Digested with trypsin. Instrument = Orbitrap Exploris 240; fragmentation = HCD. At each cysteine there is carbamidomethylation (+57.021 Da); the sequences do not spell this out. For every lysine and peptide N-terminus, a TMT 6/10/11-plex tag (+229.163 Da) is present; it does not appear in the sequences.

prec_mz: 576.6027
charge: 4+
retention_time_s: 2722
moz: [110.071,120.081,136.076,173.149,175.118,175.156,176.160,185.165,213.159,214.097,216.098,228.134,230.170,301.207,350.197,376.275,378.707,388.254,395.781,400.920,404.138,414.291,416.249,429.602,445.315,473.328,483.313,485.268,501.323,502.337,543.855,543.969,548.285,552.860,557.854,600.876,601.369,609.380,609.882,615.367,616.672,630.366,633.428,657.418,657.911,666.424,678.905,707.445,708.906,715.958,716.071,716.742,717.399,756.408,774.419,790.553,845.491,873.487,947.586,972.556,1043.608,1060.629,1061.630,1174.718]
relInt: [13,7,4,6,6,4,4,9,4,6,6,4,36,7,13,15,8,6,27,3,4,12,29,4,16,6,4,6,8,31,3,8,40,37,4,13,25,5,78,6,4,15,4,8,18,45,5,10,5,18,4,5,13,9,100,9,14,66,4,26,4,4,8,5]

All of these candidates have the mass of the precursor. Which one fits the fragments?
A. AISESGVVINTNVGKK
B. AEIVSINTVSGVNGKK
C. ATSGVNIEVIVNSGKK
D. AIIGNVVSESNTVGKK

The answer is A.

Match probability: 0.99
Fragment matches: int. VI-28 at 185.165; int. VI at 213.159; int. NT at 216.098; int. IN at 228.134; whole tag at 230.170; b1 at 301.207; y1 at 376.275; y3^2+ at 395.781; b2 at 414.291; y4^2+ at 445.315; a3 at 473.328; b3-18 at 483.313; b3 at 501.323; y5^2+ at 502.337; y6-18^2+ at 543.855; y6^2+ at 552.860; y7-18^2+ at 600.876; y7-17^2+ at 601.369; y7^2+ at 609.882; b4 at 630.366; y8-18^2+ at 657.418; y8-17^2+ at 657.911; y8^2+ at 666.424; y9-17^2+ at 707.445; y9^2+ at 715.958; b5 at 717.399; b6-18 at 756.408; b6 at 774.419; y3 at 790.553; a7 at 845.491; b7 at 873.487; b8 at 972.556